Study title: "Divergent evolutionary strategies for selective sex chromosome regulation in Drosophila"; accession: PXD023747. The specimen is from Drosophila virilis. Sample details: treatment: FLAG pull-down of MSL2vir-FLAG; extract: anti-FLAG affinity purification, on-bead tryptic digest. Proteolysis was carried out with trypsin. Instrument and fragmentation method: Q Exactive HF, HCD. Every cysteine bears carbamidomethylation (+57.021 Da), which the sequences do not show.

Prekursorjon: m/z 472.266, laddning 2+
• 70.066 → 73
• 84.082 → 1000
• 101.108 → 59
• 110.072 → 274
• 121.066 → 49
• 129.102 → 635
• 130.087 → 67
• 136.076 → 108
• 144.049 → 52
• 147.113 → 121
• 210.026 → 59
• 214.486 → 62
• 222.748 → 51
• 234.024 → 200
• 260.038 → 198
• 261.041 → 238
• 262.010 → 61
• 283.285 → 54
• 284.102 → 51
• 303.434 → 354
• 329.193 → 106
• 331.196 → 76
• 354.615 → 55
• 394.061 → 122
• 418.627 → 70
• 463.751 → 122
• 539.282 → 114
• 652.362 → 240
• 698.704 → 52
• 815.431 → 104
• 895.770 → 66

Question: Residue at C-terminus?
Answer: K (lysine).

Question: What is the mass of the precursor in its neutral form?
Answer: It comes to 942.517 Da, via (m/z − 1.00728) × 2.

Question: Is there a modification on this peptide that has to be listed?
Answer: No, none.

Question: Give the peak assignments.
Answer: 147.113: y(1), 539.282: y(5), 652.362: y(6), 815.431: y(7), 129.102: y(1)-H2O, 130.087: y(1)-NH3, 101.108: a(1), 463.751: precursor-NH3^2+, 84.082: imm(K-NH3), 136.076: imm(Y)

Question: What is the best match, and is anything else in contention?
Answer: KYIGATYK
Conf.: near certain
Alternatives: none found